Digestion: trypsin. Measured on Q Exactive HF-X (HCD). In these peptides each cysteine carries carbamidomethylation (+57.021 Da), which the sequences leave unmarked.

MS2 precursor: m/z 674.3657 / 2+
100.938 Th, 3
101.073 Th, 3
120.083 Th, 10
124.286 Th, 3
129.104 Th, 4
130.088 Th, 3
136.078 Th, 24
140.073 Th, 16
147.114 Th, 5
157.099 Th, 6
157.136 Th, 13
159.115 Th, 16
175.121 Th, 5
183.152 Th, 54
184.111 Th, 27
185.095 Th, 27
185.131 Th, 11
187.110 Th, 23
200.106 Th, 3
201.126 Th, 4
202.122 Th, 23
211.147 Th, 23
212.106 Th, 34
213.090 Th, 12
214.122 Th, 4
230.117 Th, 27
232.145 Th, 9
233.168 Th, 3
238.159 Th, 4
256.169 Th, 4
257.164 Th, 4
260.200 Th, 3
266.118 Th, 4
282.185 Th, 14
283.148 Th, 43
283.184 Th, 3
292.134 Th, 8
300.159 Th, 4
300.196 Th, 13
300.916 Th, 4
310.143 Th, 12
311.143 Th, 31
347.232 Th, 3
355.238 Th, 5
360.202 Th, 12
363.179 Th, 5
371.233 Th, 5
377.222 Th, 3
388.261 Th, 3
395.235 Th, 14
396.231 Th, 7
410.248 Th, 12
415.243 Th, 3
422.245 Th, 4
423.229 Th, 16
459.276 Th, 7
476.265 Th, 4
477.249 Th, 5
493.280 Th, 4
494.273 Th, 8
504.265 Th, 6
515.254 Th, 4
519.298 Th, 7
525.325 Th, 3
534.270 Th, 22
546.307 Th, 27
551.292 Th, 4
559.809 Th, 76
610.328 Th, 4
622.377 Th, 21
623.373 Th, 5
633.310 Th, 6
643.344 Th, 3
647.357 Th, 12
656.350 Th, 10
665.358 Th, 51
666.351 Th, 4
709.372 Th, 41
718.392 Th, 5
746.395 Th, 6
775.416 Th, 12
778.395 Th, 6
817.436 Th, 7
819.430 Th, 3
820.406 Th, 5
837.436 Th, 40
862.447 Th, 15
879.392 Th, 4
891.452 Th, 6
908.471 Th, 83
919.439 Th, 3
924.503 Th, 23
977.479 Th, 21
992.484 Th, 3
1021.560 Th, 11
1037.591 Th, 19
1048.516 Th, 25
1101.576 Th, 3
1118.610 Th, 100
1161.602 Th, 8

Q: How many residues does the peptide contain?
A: It contains 12 residues.

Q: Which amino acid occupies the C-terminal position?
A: Arginine [R].

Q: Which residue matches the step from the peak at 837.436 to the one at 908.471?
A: The two peaks differ by 71.035; this matches alanine (A), residue mass 71.037.

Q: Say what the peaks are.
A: 101.073 is a1 | 136.078 is imm Y | 157.136 is internal IA-CO | 175.121 is y1 | 183.152 is internal PI-CO | 185.131 is internal IA | 200.106 is internal AQ | 202.122 is a2 | 211.147 is internal PI | 212.106 is b2-H2O | 213.090 is b2-NH3 | 230.117 is b2 | 232.145 is y2 | 282.185 is internal PIA | 292.134 is internal QY | 310.143 is b3-NH3 | 360.202 is y3 | 410.248 is internal PIAQ | 422.245 is b4-H2O | 423.229 is b4-NH3 | 459.276 is y4 | 493.280 is b5-H2O | 494.273 is b5-NH3 | 546.307 is y5 | 551.292 is y10-NH3++ | 559.809 is y10++ | 610.328 is y11++ | 665.358 is parent-H2O++ | 709.372 is y6 | 819.430 is y7-H2O | 820.406 is y7-NH3 | 837.436 is y7 | 891.452 is y8-NH3 | 908.471 is y8 | 1021.560 is y9 | 1101.576 is y10-NH3 | 1118.610 is y10

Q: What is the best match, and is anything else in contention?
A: QTPIAQYSVQGR (confidence 0.99)
Probably mixed in: SVIADSGAIGGTGSR/2 at m/z 674.36, with 187.110 is b2 | 300.196 is b3 | 371.233 is b4 | 477.249 is y5 | 534.270 is y6 | 647.357 is y7 | 718.392 is y8 | 775.416 is y9 | 862.447 is y10 | 977.479 is y11 | 1048.516 is y12 | 1161.602 is y13